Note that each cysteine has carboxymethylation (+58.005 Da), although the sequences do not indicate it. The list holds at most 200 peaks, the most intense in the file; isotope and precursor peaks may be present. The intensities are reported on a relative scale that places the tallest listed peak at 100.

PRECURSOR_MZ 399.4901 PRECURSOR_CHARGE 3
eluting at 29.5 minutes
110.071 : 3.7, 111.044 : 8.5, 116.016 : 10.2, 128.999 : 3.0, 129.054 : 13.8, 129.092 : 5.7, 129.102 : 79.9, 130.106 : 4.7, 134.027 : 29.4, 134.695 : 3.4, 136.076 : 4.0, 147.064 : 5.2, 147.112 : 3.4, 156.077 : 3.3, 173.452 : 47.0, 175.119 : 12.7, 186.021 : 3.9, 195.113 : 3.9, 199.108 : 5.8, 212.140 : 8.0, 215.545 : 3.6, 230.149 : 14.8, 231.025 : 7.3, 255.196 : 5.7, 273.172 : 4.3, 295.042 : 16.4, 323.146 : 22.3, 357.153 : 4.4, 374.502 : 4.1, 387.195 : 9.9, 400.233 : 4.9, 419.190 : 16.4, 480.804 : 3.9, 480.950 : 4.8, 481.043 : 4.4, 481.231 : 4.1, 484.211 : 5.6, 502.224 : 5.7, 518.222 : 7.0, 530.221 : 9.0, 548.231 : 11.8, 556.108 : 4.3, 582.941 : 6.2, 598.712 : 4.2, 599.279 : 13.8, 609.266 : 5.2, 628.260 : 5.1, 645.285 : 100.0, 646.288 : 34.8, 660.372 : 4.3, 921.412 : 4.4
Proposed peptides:
- CCTKPES(fo)ER: 90%
Mods: formylation on S7 | Bonds covered: 6 of 8 | Source protein: Albumin (ALB, P02769) | Order taken from the database: C2-T3, S7-E8
Peak labels:
a1	134.027
y1	175.119
internal TK-H2O	212.140
internal TK	230.149
a2	295.042
y5^2	323.146
y6^2	387.195
y3	419.190
y8^2	518.222
y4-H2O	530.221
y4	548.231
y5-NH3	628.260
y5	645.285
y5 13C	646.288

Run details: Taxon: Mus musculus. Cleavage enzyme: trypsin. Source instrument: Orbitrap Fusion.